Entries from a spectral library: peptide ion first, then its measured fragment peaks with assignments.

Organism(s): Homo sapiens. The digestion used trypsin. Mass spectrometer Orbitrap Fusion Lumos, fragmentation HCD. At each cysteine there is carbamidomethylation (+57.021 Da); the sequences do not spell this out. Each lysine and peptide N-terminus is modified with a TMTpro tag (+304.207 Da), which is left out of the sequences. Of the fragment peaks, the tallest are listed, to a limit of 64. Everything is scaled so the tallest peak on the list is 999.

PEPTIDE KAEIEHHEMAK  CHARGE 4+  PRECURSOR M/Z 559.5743
110.071 [999][Imm-H] 590.365 [820][b5++] 658.894 [793][b6++] 653.397 [644][y3] 178.407 [571] 782.440 [511][y4]
644.896 [425] 522.357 [402][y2] 460.253 [375][y5++] 451.320 [337][y1] 528.299 [289][b8+++] 692.385 [245]
694.055 [232] 267.108 [197][internal EH] 475.953 [180] 469.301 [150][b3++] 485.619 [142][b7+++ isotope] 1179.721 [130][b5]
525.844 [128][b4++] 230.170 [117] 963.020 [115] 485.285 [113][b7+++] 528.783 [110][y6++] 692.053 [105]
919.497 [101][y5] 576.369 [89] 249.098 [88][internal EH-H2O] 957.006 [86] 239.113 [84][internal EH-CO] 534.320 [82]
961.515 [82] 518.967 [81] 876.466 [75] 305.214 [70][intact tag] 439.598 [64][b6+++] 380.138 [62]
275.125 [62][internal HH] 1156.645 [62] 961.013 [61] 764.429 [61][y4-H2O] 1019.585 [58] 686.713 [58]
688.385 [57] 233.180 [55] 1162.663 [53] 711.879 [51] 1161.659 [51] 388.288 [50]
714.886 [46] 1160.656 [45] 713.883 [45] 553.629 [45] 1155.645 [45] 875.465 [44]
555.321 [44][precursor-NH3++++] 668.374 [44] 1024.604 [43] 470.621 [43] 686.380 [42] 1005.509 [41]
1023.597 [40] 572.315 [40] 1022.598 [40] 691.722 [38]
Confidence in the match: 0.99

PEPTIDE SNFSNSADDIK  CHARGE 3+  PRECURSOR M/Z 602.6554
451.320 [999][y1] 506.289 [453][b2] 653.358 [411][b3] 740.389 [306][b4] 794.457 [279][y4] 120.081 [250][Imm-F]
564.404 [243][y2] 462.230 [193] 178.410 [181] 679.431 [167][y3] 854.432 [158][b5] 625.362 [129][a3]
1242.555 [125][b9] 722.379 [123][b4-H2O] 471.236 [99] 178.403 [71] 305.214 [70][intact tag] 202.082 [65][internal SN]
392.246 [64][b1] 353.180 [64] 923.454 [62][b6-H2O] 865.495 [62][y5] 271.103 [59] 361.693 [58]
941.464 [58][b6] 184.071 [55][internal SN-H2O] 453.717 [54] 230.170 [51] 302.098 [44][internal ADD] 712.395 [42][a4]
450.317 [41] 388.288 [41] 389.130 [37][internal SADD] 453.225 [36] 776.447 [36][y4-H2O] 201.123 [36]
274.103 [35][internal SAD] 952.527 [30][y6] 185.055 [28] 370.698 [28] 254.077 [27] 836.421 [27][b5-H2O]
826.437 [27][a5] 159.076 [26][internal SA] 704.388 [26] 410.201 [25] 1225.531 [25][b9-NH3] 233.180 [24]
488.278 [24][b2-H2O] 157.060 [23] 444.712 [23] 418.714 [22] 1012.501 [22][b7] 1127.529 [21][b8]
371.119 [21] 652.355 [20] 315.129 [20] 362.185 [19] 228.097 [19] 757.416 [18]
478.294 [18][a2] 374.235 [18] 327.183 [18] 665.362 [17]
Confidence in the match: 0.99

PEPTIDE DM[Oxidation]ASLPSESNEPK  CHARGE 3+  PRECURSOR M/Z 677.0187
548.373 [999][y2] 838.430 [475][b5] 644.879 [315] 725.346 [302][b4] 451.320 [296][y1] 178.410 [191]
707.335 [173][b4-H2O] 810.435 [160][a5] 774.432 [159][y4-NH3] 820.419 [153][b5-H2O] 178.404 [150] 274.690 [149][y2++]
734.401 [147] 644.251 [132][internal PSESNE] 354.171 [123] 661.347 [112][b4-CH4SO] 296.124 [108][internal PSE-H2O] 420.241 [103][b1]
638.314 [86][b3] 567.276 [81][b2] 746.436 [78] 659.405 [77][y3-H2O] 756.422 [75] 930.521 [66]
314.134 [63][internal PSE] 322.172 [62] 305.214 [61][intact tag] 1132.630 [60] 878.490 [60][y5] 547.370 [54]
230.170 [54] 401.166 [53][internal PSES] 791.458 [52][y4] 185.092 [51][internal PS] 157.097 [47][internal PS-CO] 383.155 [46]
564.404 [43] 636.370 [42] 515.209 [41][internal PSESN] 1196.625 [40] 643.336 [39] 1193.700 [38]
1174.593 [38][y8-NH3] 587.799 [37][y8-NH3++] 1134.641 [36] 514.296 [36] 497.198 [36] 388.287 [36]
507.273 [35] 1192.701 [35] 861.463 [33][y5-NH3] 902.526 [32] 574.315 [31][b3-CH4SO] 284.142 [31]
1191.615 [31][y8] 604.363 [31] 331.124 [31][internal ESN] 697.352 [30][a4] 626.241 [30] 167.081 [30][internal PS-H2O]
1198.635 [29] 1077.548 [27] 792.423 [27] 202.082 [27][internal SN]
Confidence in the match: 0.99

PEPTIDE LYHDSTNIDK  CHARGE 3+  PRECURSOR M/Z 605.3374
417.227 [999][b4++] 178.404 [815] 566.347 [766][y2] 581.362 [736][b2] 178.411 [639] 110.071 [537][Imm-H]
451.320 [435][y1] 359.714 [335][b3++] 460.743 [320][b5++] 418.298 [274][b1] 493.256 [270] 679.431 [256][y3]
502.262 [255][b6-H2O++] 568.289 [237][b7++] 793.474 [223][y4] 451.738 [218][b5-H2O++] 559.283 [167][b7-H2O++] 253.093 [145][internal HD]
305.214 [144][intact tag] 388.288 [143] 718.420 [125][b3] 511.266 [116][b6++] 833.448 [115][b4] 894.522 [109][y5]
553.367 [103][a2] 446.746 [100] 692.434 [95] 381.235 [94] 981.553 [94][y6] 230.170 [89]
554.291 [80] 576.331 [78] 690.424 [74][a3] 1096.581 [72][y7] 891.536 [72] 545.778 [63]
488.265 [63] 345.716 [62] 320.143 [57] 689.415 [54] 1821.637 [54] 480.249 [54]
319.140 [52] 416.156 [51][internal YHD] 301.129 [50][internal YH] 390.303 [50][a1] 497.269 [48] 136.076 [46][Imm-Y]
673.827 [45][b9-NH3++] 776.450 [45][y4-NH3] 1821.848 [43] 580.357 [41] 416.724 [39] 491.295 [39]
617.321 [39][y8++] 599.660 [38][precursor-NH3+++] 216.097 [38][internal TN] 1079.550 [37][y7-NH3] 929.453 [37] 489.254 [37]
545.285 [36] 200.139 [35] 368.227 [34] 408.222 [34][b4-H2O++]
Confidence in the match: 0.99